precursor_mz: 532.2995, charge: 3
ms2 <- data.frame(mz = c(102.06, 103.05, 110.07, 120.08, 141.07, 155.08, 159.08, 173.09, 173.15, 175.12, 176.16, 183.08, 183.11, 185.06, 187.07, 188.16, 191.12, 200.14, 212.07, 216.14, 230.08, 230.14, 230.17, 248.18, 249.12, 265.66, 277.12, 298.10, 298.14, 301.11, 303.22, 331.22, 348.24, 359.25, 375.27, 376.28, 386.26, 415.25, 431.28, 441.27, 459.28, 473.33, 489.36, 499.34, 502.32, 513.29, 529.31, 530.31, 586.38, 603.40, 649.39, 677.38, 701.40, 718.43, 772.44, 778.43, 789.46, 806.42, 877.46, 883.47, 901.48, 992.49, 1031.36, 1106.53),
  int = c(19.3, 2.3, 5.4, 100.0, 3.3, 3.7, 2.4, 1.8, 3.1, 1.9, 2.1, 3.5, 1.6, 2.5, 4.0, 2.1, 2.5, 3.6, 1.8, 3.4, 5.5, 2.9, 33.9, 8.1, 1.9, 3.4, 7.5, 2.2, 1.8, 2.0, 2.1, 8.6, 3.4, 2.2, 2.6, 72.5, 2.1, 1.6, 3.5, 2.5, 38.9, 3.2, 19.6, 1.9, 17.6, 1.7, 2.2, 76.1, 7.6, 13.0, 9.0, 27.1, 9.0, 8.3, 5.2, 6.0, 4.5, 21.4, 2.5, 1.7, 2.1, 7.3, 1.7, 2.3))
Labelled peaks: {"y1": 376.28, "y2": 489.36, "y3": 603.40, "y4": 718.43, "y5": 789.46, "b1": 331.22, "b2": 459.28, "b3": 530.31, "b4": 677.38, "b5": 806.42, "b6": 877.46, "b7": 992.49, "b8": 1106.53, "y1-17": 359.25, "y3-17": 586.38, "y4-17": 701.40, "y5-17": 772.44, "y6-17": 901.48, "b2-18": 441.27, "b3-17": 513.29, "a1": 303.22, "a2": 431.28, "a3": 502.32, "a4": 649.39, "a5": 778.43, "AD-28 internal": 159.08, "AD internal": 187.07, "DN internal": 230.08, "FE-28 internal": 249.12, "FE internal": 277.12, "ADN internal": 301.11, "E immonium": 102.06, "F immonium": 120.08, "whole tag": 230.17}
Top candidate: [TMT6plex]-TQAFEADNLK[TMT6plex] (confidence 99%)
Precursor mass error: -0.1 ppm
Cleavages seen: 9 of 9
Protein match: Rho-associated protein kinase 1 (Rock1, P70335)
Position in protein: 792-801
Observed mass: 1593.877 Da

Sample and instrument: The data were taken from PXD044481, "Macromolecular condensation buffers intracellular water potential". Sample: Mus musculus. The sample: material: primary lung fibroblasts; tmt channels: control, hypoosmotic, hyperosmotic, low temperature, high temperature (duplicates) mixed in one run. Digestion of the proteins employed trypsin. Measured on Q Exactive (HCD).